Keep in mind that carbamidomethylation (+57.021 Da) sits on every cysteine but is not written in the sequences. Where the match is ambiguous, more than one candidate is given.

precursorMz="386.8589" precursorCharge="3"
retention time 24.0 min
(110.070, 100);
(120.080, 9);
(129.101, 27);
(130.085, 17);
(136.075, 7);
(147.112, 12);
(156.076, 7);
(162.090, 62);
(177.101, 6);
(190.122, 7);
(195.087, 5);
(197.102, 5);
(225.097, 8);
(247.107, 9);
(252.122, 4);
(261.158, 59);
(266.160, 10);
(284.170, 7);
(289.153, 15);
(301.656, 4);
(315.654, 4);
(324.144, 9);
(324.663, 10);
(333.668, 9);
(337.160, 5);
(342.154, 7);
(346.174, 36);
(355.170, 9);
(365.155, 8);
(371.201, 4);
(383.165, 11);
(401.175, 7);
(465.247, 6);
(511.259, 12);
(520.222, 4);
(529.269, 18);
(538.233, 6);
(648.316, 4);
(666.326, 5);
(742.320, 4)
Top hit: [+26.0157]-VYGFHGTSHK
Assignment confidence: good
Modifications: an acetaldehyde adduct on the N-terminus
Monoisotopic mass: 1157.5618 Da
Mass error: -6.0 ppm
Matched intensity: 73%
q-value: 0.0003
From protein: Acetate kinase (ackA, A5FE24)
Residues: 175-184
Taxon: Flavobacterium johnsoniae
Residues the ladder does not order: V1-Y2, G6-T7
Peaks accounted for: {"147.112": "y1", "284.170": "y2", "371.201": "y3", "529.269": "y5", "666.326": "y6", "333.668": "y6^2+", "289.153": "b2", "346.174": "b3", "315.654": "b5^2+", "129.101": "y1-H2O", "130.085": "y1-NH3", "266.160": "y2-H2O", "177.101": "y3-H2O^2+", "511.259": "y5-H2O", "648.316": "y6-H2O", "324.663": "y6-H2O^2+", "261.158": "a2", "195.087": "HG internal", "197.102": "SH-CO internal", "225.097": "SH internal", "342.154": "GFH internal", "383.165": "HGTS internal", "110.070": "immonium H", "120.080": "immonium F", "136.075": "immonium Y"}

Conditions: The sample derives from Flavobacterium johnsoniae UW101. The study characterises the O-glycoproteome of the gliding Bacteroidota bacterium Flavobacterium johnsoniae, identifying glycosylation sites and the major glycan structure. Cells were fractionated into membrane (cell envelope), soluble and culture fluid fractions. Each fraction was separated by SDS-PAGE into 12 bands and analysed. Experimental condition: strain: UW101; material: soluble fraction; extract: SDS-PAGE gel bands, trypsin digest. Protease used: trypsin. Measurements were performed with Orbitrap Fusion Lumos as the instrument.